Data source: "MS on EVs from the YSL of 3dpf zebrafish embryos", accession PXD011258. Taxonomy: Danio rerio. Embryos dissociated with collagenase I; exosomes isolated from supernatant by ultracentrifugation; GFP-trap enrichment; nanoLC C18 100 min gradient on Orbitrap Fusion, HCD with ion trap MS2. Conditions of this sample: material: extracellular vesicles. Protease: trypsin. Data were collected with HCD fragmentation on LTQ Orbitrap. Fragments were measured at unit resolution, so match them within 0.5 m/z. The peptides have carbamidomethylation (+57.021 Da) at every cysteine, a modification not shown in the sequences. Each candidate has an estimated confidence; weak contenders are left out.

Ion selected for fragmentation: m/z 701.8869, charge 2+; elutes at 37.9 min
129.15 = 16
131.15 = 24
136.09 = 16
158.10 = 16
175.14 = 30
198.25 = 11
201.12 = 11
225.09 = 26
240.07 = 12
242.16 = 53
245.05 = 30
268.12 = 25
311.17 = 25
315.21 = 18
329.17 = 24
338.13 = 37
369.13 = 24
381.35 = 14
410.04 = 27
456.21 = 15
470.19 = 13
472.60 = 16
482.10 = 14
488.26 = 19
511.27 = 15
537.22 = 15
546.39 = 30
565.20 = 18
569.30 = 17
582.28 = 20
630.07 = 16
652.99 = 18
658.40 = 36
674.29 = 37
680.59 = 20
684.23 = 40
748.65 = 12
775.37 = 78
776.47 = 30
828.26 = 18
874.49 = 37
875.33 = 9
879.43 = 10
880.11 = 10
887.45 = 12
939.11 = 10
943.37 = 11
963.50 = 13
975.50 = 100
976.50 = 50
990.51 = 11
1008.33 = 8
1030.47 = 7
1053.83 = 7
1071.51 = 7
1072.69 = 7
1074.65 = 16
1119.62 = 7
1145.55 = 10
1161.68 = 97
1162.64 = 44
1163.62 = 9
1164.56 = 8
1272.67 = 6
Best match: LQSVTVTQGSQVR (firm, 99%)
Mods: none; Elemental formula: C58H103N19O21; Bonds covered: 8 of 12; Source protein: Titin isoform X1 (ttn.1, A0AC58GHJ4); Organism: Danio rerio; Stretches of unproven order: L1-Q2, G9-V12
Peak labels: 175.14 [y(1) +R], 546.39 [y(5)], 674.29 [y(6) +Q], 338.13 [y(6)^2], 775.37 [y(7) +T], 874.49 [y(8) +V], 975.50 [y(9) +T], 488.26 [y(9)^2], 1074.65 [y(10) +V], 1161.68 [y(11) +S], 242.16 [b(2) +LQ], 329.17 [b(3) +S], 158.10 [y(1)-NH3], 1272.67 [y(12)-NH3], 225.09 [b(2)-NH3], 311.17 [b(3)-H2O], 511.27 [b(5)-H2O], 776.47 [y(7) isotope], 875.33 [y(8) isotope], 976.50 [y(9) isotope], 1162.64 [y(11) isotope]